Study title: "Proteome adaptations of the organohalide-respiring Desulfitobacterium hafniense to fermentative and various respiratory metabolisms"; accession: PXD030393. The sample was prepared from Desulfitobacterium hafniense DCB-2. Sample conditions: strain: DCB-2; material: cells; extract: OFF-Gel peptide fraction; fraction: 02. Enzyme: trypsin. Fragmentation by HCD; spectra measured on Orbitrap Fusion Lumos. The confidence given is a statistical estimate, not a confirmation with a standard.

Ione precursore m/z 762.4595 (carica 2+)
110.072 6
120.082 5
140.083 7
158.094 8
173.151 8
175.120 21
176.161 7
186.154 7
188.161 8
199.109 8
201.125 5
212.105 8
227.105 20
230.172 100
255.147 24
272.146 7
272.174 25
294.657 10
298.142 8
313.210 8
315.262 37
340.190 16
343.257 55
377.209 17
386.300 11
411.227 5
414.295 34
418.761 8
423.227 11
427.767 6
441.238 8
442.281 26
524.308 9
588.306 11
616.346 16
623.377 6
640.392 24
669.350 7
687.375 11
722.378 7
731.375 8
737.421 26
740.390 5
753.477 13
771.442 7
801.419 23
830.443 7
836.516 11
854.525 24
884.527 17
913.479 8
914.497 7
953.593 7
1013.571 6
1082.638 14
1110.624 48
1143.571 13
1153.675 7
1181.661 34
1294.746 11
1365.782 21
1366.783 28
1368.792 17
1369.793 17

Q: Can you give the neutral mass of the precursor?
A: By the relation M = (m/z − 1.00728) × 2, M is 1522.904 Da.

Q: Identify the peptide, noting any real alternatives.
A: [+229.1629]-LAPELTVEAVPR 99%

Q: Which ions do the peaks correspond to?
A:
y1-NH3	158.094
y1	175.120
internal-PE-CO	199.109
internal-TV	201.125
internal-PE	227.105
cleaved tag	230.172
y2-NH3	255.147
y2	272.174
internal-APE	298.142
a1	315.262
internal-PEL	340.190
b1	343.257
a2	386.300
internal-APEL	411.227
b2	414.295
internal-PELT	441.238
y4	442.281
b4	640.392
internal-PELTVE	669.350
b5	753.477
y7	771.442
b6-H2O	836.516
b6	854.525
y8	884.527
b7	953.593
y9	1013.571
b8	1082.638
y10	1110.624
b9	1153.675
y11	1181.661